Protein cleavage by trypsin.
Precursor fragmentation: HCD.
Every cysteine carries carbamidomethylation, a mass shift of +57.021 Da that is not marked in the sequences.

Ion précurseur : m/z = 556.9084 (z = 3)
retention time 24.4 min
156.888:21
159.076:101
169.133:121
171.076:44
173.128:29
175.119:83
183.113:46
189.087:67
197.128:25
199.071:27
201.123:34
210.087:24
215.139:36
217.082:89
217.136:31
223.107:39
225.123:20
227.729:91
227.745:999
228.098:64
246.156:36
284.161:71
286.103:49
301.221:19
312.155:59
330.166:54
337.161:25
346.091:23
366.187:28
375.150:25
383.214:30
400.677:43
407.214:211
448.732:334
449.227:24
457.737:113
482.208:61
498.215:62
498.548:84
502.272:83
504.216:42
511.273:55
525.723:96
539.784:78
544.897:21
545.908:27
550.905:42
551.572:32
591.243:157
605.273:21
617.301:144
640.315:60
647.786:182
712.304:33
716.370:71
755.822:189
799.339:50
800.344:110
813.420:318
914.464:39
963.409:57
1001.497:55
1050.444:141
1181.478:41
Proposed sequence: ASSELMSYCEQHAR (0.99)
Molecular formula: C67H105N21O25S2; Precursor mass error: +0.1 ppm; Explained intensity: 34%; Cleavages seen: 13 of 13; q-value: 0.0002
Fragment matches: 159.08 b(2), 175.12 y(1), 228.10 b(3)-H2O, 246.16 y(2), 312.16 internal SEL-H2O, 330.17 internal SEL, 337.16 internal QHA, 366.19 y(3)-NH3, 375.15 b(4), 383.21 y(3), 400.68 y(6)++, 482.21 y(7)++, 504.22 y(12)+++, 511.27 y(4), 525.72 y(8)++, 550.91 prec-H2O+++, 591.24 y(9)++, 640.32 y(5), 647.79 y(10)++, 712.30 y(11)++, 755.82 y(12)++, 799.34 y(13)++, 800.34 y(6), 963.41 y(7), 1050.44 y(8), 1181.48 y(9)
Another precursor seems to contribute: ISTPVDVNNR (2+), giving 201.12 b(2), 502.27 y(4), 617.30 y(5), 716.37 y(6), 813.42 y(7), 914.46 y(8), 1001.50 y(9)